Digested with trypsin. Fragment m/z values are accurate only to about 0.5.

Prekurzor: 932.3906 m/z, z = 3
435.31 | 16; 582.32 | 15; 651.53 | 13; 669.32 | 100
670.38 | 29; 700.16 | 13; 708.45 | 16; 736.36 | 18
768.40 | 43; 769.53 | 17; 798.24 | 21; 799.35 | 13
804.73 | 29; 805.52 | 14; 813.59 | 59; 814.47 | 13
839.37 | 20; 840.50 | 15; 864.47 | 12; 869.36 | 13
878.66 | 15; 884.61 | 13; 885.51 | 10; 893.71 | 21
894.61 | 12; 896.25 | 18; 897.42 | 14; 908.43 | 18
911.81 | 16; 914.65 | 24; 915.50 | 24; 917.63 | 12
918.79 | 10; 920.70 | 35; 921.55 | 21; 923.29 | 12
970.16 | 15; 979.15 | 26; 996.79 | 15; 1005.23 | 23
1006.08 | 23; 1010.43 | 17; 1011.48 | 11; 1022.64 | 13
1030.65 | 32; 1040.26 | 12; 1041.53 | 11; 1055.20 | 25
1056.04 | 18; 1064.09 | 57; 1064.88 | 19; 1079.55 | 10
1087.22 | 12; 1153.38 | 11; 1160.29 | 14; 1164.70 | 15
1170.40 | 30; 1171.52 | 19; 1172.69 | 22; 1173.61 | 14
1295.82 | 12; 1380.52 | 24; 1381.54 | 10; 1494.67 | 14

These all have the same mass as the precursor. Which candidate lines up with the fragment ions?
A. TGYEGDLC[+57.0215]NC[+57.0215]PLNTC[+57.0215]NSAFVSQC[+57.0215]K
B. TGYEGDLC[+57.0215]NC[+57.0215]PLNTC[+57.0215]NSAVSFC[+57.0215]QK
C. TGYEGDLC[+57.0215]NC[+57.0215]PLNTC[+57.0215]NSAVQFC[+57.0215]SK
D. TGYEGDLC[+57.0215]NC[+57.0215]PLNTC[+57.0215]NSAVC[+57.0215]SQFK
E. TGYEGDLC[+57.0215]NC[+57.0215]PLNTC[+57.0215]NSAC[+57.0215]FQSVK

Best fit: B
b and y ion matches: 17 for A, 19 for B, 17 for C, 17 for D and 16 for E.

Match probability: 99%
Assigned peaks: 435.31 -> y3 | 582.32 -> y4 | 669.32 -> y5 | 768.40 -> y6 | 839.37 -> y7 | 651.53 -> y11++ | 708.45 -> y12++ | 813.59 -> y14++ | 893.71 -> y15++ | 1030.65 -> y17++ | 1087.22 -> y18++ | 736.36 -> b7 | 896.25 -> b8 | 1010.43 -> b9 | 1170.40 -> b10 | 1380.52 -> b12 | 1494.67 -> b13 | 798.24 -> b14++ | 878.66 -> b15++ | 979.15 -> b17++ | 1064.09 -> b19++ | 908.43 -> y8-H2O | 1153.38 -> b10-NH3 | 869.36 -> b15-H2O++ | 670.38 -> y5 isotope | 769.53 -> y6 isotope | 1011.48 -> b9 isotope | 1171.52 -> b10 isotope | 1381.54 -> b12 isotope